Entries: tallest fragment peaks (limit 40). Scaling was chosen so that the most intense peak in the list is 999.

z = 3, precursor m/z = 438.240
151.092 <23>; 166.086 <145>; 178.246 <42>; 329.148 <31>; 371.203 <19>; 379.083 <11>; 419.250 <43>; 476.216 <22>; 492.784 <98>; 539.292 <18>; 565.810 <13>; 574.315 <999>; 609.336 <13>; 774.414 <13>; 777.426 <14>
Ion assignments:
  166.09 y1
  329.15 y2
  371.20 b3
  419.25 b8++
  476.22 y3
  492.78 b9++
  539.29 b5
  574.32 b10++
  774.41 y6
Interpretation: RVDPAKGLFYF
Certainty: 0.99
Mods: none | Chemical formula: C64H93N15O15 | Calculated monoisotopic mass: 1311.6976 Da | Share of listed intensity explained: 92% | Bonds covered: 5 of 10 | Neutral mass: 1311.698 Da | Order taken from the database: R1-D3, P4-A5, K6-L8

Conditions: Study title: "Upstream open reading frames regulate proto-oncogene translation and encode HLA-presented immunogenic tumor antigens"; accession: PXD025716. Sample from Homo sapiens. Conditions of this sample: material: CD34-enriched hematopoietic progenitor cells from mobilized blood; clinical group: benign (no hematological malignancy); extract: HLA class I peptides (W6/32 immunoaffinity); method: nano-LC-MS/MS, Orbitrap Fusion Lumos, CID, positive. Enzyme: none (no digestion step). The spectra were recorded with CID fragmentation.